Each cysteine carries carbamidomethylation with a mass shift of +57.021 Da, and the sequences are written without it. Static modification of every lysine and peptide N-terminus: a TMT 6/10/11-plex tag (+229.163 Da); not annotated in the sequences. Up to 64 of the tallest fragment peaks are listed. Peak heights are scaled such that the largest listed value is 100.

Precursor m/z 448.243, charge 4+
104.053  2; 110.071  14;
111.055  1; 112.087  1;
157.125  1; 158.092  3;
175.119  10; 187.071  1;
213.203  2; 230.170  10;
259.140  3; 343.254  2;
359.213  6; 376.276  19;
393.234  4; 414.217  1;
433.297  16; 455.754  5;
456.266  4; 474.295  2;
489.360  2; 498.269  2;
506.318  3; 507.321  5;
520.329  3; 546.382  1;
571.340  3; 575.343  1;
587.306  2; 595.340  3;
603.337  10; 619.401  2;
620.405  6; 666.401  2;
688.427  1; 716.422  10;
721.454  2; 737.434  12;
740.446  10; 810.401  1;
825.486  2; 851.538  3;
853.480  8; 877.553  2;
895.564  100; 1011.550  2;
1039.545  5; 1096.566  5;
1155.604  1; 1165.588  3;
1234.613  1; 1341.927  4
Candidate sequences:
1. LMELHGEGSSSGK	very high, 99%
Modified residues: only the fixed ones
Molecular formula: C70[13C]8H130N18[15N]2O25S
Explained intensity: 37%
Protein match: Small ribosomal subunit protein eS1 (RPS3A, P61247)
Species: Homo sapiens
Observed mass: 1788.943 Da
Order not shown by the fragments: none
Fragment assignments: 376.276 is y1; 433.297 is y2; 110.071 is Imm-H; 716.422 is b4; 230.170 is whole tag; 603.337 is b3; 853.480 is b5; 455.754 is b6^2+; 1039.545 is b7; 1096.566 is b8; 1165.588 is b9-H2O; 520.329 is y3; 825.486 is a5; 1011.550 is a7; 343.254 is b1; 474.295 is b2; 104.053 is Imm-M; 688.427 is a4; 575.343 is a3

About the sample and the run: Derived from Homo sapiens. The sample: material: esophageal biopsy; multiplexed: Barrett's esophagus, paired adjacent normal and non-Barrett's control biopsies. Cleavage enzyme: trypsin. Mass spectrometer: Q Exactive HF-X. Note that fragments of known charge are reported as if singly charged.